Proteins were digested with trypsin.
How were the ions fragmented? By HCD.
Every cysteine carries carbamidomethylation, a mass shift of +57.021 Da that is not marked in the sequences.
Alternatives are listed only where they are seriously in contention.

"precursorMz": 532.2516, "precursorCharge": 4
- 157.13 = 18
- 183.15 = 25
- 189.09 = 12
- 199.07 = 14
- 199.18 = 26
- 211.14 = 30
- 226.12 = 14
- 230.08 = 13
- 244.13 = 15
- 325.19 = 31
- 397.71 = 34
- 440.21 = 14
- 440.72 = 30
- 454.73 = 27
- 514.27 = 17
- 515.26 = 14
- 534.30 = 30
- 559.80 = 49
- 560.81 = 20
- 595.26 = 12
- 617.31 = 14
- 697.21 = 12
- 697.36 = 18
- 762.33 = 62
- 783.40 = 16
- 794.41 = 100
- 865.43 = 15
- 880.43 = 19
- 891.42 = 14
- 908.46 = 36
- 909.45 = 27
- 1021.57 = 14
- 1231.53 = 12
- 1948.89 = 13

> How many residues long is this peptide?
Number of residues: 19.

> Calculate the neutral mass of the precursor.
Take the m/z, subtract 1.00728, multiply what remains by 4, and you get 2124.977 Da.

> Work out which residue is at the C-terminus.
R (arginine).

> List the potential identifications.
KDTSTNDMDPLNPYGSSKR
Reliability: 0.99

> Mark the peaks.
- y(5), 534.30
- y(6), 697.36
- y(7), 794.41
- y(7)(2+), 397.71
- y(8), 908.46
- y(8)(2+), 454.73
- y(10)(2+), 559.80
- y(16)(2+), 891.42
- b(2), 244.13
- b(7), 762.33
- b(2)-H2O, 226.12
- int(PL-CO), 183.15
- int(TS), 189.09
- int(PL), 211.14
- int(ND), 230.08
- int(PLN), 325.19

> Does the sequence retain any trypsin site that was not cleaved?
The count is 2, after K1 and K18.

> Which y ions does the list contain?
y5, y6, y7, y8, y10 and y16.

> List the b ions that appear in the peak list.
b2 and b7.

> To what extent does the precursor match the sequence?
Compared with the calculated m/z (532.2509), the error amounts to +1.3 ppm.